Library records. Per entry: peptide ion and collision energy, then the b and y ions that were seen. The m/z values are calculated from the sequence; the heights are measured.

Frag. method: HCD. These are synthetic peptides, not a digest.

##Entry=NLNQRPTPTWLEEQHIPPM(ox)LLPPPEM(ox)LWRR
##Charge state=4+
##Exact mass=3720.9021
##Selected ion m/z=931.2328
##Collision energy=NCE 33
M/Z abundance ion
882.968 999 y14++
922.956 938 b15++
588.981 490 y14+++
979.498 421 b16++
175.119 309 y1
599.313 271 y9++
1707.845 243 b14
1208.617 184 b10
1022.538 183 b9
842.437 182 b21+++
1197.620 162 y9
604.812 156 b10++
824.437 136 b7
228.134 133 b2
1579.786 130 b13
1321.701 130 b11
939.490 128 b24+++
939.510 128 y15++
626.337 115 b5
1100.567 101 y8
556.630 101 y13+++
854.426 94 b14++
790.397 90 b13++
661.354 88 b11++
725.875 86 b12++
712.398 76 y11++
834.442 73 y13++

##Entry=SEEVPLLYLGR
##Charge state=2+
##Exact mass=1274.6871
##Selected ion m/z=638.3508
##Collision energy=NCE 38
M/Z abundance ion
831.509 999 y7
217.082 640 b2
346.124 428 b3
621.372 124 y5
508.288 95 y4
175.119 79 y1
734.456 72 y6
1059.620 72 y9
930.577 67 y8
416.258 51 y7++
345.224 41 y3
232.140 28 y2
445.193 11 b4

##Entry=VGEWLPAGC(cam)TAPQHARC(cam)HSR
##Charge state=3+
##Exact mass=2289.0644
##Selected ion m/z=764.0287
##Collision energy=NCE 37
M/Z abundance ion
853.392 999 y15++
286.140 138 b3
769.347 114 y13++
909.934 92 y16++
175.119 82 y1
804.865 80 y14++
472.219 64 b4
157.097 58 b2
574.778 51 y9++
610.297 38 y10++
740.836 35 y12++
585.303 28 b5
1002.973 23 y17++